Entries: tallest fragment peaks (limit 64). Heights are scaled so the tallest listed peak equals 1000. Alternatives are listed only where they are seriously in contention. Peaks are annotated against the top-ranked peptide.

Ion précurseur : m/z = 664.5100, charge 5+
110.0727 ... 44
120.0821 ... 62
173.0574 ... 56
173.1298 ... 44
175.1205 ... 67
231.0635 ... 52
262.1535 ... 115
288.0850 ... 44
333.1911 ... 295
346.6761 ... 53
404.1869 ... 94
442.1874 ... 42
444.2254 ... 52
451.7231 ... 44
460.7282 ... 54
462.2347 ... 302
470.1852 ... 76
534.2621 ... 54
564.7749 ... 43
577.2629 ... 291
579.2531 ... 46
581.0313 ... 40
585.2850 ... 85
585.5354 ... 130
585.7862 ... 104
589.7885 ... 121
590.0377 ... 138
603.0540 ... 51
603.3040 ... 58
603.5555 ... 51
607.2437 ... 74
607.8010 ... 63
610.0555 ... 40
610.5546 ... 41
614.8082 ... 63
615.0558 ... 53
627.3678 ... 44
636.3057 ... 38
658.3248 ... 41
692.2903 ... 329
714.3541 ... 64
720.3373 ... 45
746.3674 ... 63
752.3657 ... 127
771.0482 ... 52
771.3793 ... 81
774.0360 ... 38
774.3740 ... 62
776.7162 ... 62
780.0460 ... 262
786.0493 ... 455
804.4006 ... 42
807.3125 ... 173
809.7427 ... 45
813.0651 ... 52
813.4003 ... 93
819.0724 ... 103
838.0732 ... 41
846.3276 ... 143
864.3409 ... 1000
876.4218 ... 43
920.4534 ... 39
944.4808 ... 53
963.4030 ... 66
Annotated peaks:
175.12 y1
262.15 y2
333.19 y3
462.23 y4
577.26 y5
692.29 y6
807.31 y7
864.34 y8
963.40 y9
470.19 b5
607.24 b6
720.34 b7
404.19 b8^2+
920.45 b9
460.73 b9^2+
534.26 b10^2+
607.80 b11^2+
658.32 b12^2+
752.37 b21^3+
786.05 b22^3+
819.07 b23^3+
838.07 b24^3+
876.42 b25^3+
444.23 y4-18
846.33 y8-18
451.72 b9-18^2+
442.19 a5
579.25 a6
173.06 internal GD
231.06 internal DD
288.09 internal GDD
110.07 Imm-H
120.08 Imm-F
Call: GGSMHHLSLFFTGHRKMSGADTVGDDDEASR
Chance of being right: 0.99
PTMs: none | Theoretical neutral mass: 3317.4942 Da | Backbone bonds with an ion: 18 of 30 | From protein: Regulator of G-protein signaling 3 (RGS3, P49796) | Observed mass: 3317.514 Da | Order not shown by the fragments: G1-H5, G13-D21

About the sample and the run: The analysed material came from Homo sapiens. The spectra were recorded with HCD fragmentation.